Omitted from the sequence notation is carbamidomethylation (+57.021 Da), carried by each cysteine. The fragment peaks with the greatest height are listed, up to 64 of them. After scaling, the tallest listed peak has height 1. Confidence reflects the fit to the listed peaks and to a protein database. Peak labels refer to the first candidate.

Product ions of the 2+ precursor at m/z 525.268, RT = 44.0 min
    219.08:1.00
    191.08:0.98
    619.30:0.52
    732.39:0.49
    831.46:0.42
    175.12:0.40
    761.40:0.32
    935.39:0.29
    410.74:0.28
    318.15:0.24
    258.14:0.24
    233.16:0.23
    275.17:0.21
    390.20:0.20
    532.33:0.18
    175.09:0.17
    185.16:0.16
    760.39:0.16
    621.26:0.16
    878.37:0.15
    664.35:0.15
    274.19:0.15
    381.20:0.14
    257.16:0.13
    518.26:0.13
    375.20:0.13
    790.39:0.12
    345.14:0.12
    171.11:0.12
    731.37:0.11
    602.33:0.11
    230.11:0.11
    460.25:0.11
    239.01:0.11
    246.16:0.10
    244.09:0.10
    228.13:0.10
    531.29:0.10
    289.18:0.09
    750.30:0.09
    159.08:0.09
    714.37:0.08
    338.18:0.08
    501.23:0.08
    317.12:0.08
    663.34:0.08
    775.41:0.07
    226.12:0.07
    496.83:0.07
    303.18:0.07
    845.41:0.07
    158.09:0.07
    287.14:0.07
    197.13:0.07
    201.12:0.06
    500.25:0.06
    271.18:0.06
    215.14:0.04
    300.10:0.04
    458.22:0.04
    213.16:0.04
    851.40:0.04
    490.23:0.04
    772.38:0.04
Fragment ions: 275.17 (y2+ +QK); 390.20 (y3+ +D); 518.26 (y4+ +Q); 619.30 (y5+ +T); 732.39 (y6+ +L); 831.46 (y7+ +V); 219.08 (b2+ +SM); 318.15 (b3+ +V); 257.16 (y2-H2O+); 258.14 (y2-NH3+); 500.25 (y4-H2O+); 501.23 (y4-NH3+); 714.37 (y6-H2O+); 191.08 (a2+); 185.16 (internal VL-CO); 197.13 (internal LT-H2O); 213.16 (internal VL); 215.14 (internal LT); 230.11 (internal TQ); 244.09 (internal QD); 345.14 (internal TQD); 458.22 (internal LTQD)
Interpretation: SMVLTQDQK (prob. 99%)
PTMs: none
Calculated monoisotopic mass: 1048.5223 Da
Bond coverage: 6 of 8
Source protein: ATP-dependent zinc metalloprotease FtsH (ftsH, Q5LNU8)
Organism: Ruegeria pomeroyi
Observed mass: 1048.521 Da
Probably co-isolated: LGGAEMDEAR, charge 2, m/z 524.74; its peaks: 171.11 (b2+); 175.12 (y1+); 228.13 (b3+); 246.16 (y2+); 375.20 (y3+); 490.23 (y4+); 621.26 (y5+); 750.30 (y6+); 878.37 (y8+); 935.39 (y9+)

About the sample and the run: Species listed for the study: Alteromonas macleodii and Ruegeria pomeroyi DSS-3. The proteins underwent trypsin digestion. The instrument was Orbitrap Fusion.